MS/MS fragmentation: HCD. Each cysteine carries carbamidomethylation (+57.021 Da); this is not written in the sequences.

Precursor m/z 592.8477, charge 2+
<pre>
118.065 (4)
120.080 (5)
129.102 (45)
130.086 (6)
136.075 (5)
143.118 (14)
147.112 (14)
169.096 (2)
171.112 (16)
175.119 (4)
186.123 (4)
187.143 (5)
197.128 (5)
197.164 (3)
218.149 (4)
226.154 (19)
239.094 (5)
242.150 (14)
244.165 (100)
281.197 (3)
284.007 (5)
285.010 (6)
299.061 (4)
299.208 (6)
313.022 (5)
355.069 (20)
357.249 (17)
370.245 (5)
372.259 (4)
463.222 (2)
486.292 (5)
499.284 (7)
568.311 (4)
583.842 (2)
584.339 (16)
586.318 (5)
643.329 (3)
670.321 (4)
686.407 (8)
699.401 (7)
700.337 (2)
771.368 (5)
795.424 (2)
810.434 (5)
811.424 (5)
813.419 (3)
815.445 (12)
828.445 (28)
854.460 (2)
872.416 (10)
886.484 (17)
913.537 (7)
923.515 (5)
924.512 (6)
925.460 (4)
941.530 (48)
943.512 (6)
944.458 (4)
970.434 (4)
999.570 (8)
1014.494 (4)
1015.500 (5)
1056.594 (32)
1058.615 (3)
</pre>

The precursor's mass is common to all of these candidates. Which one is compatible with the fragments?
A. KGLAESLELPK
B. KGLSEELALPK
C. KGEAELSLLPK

Answer: A
Matched b and y ions by option: 17 for A, 10 for B and 8 for C.

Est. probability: 99%
What each peak is: 129.102 = y1-18 | 130.086 = y1-17 | 143.118 = internal GL-28 | 147.112 = y1 | 169.096 = b2-17 | 171.112 = internal GL | 186.123 = b2 | 226.154 = y2-18 | 242.150 = internal GLA | 244.165 = y2 | 281.197 = b3-18 | 299.208 = b3 | 357.249 = y3 | 370.245 = b4 | 486.292 = y4 | 499.284 = b5 | 568.311 = b6-18 | 583.842 = precursor-18^2 | 584.339 = precursor-17^2 | 586.318 = b6 | 686.407 = y6 | 699.401 = b7 | 810.434 = b8-18 | 811.424 = b8-17 | 815.445 = y7 | 828.445 = b8 | 886.484 = y8 | 913.537 = a9 | 923.515 = b9-18 | 924.512 = b9-17 | 941.530 = b9 | 999.570 = y9 | 1056.594 = y10